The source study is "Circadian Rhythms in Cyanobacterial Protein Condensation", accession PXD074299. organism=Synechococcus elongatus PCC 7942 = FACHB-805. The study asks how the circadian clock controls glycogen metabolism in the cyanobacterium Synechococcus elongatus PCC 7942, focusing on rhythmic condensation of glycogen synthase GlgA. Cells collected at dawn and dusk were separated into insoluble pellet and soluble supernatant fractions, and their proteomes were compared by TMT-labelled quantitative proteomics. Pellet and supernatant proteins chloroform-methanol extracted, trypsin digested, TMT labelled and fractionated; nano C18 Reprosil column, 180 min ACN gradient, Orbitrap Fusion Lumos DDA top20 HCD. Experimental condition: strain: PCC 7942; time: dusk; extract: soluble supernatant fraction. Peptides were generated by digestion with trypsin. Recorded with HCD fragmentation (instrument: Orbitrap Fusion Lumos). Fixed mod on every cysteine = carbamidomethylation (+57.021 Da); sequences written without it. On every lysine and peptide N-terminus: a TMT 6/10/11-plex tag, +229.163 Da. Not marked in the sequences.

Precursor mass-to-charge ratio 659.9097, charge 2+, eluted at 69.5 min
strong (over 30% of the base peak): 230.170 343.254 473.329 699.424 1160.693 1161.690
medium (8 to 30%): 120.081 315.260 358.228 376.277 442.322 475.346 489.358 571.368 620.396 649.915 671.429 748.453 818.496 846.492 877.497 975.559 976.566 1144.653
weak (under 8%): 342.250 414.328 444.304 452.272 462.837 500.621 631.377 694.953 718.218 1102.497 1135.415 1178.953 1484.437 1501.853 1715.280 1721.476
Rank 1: IVEQFPK
Certainty: 99%
Elemental formula: C57[13C]8H105N11[15N]2O15
Precursor error: -1.0 ppm
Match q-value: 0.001
Precursor neutral mass: 1317.805 Da
Order not shown by the fragments: none
Identified fragments: {"230.170": "whole tag", "473.329": "y2", "343.254": "b1", "699.424": "b4", "442.322": "b2", "846.492": "b5", "315.260": "a1", "571.368": "b3", "976.566": "y6", "376.277": "y1", "620.396": "y3", "877.497": "y5", "818.496": "a5", "671.429": "a4", "120.081": "immonium F", "748.453": "y4", "414.328": "a2"}